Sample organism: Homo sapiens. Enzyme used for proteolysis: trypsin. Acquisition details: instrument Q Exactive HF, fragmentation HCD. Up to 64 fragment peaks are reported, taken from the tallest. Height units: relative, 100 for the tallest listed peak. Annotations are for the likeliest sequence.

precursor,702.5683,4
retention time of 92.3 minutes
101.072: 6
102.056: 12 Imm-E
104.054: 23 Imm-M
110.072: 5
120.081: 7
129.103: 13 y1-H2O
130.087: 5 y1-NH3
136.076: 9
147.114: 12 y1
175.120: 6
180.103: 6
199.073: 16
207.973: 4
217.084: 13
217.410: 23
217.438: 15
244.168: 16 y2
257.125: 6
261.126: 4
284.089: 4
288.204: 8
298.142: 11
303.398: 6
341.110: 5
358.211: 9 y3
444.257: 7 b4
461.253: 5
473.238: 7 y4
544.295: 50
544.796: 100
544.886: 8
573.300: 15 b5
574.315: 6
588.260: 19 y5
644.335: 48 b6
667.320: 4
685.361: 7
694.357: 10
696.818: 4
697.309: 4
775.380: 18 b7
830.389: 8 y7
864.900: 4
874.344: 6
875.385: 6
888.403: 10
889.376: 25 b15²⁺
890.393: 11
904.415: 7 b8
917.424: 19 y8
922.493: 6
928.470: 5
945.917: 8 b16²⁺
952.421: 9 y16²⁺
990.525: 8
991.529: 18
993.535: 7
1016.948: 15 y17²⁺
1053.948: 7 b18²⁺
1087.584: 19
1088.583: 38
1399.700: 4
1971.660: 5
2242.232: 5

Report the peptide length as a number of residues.
A total of 24 residues.

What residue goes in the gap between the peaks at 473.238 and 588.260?
The match is aspartate (D): gap 115.022, residue mass 115.027.

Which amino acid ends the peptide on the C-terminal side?
Lysine, written K.

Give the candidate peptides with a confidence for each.
RSSIEAMEESDRPC(cam)EISEIDDNPK (prob. 99%)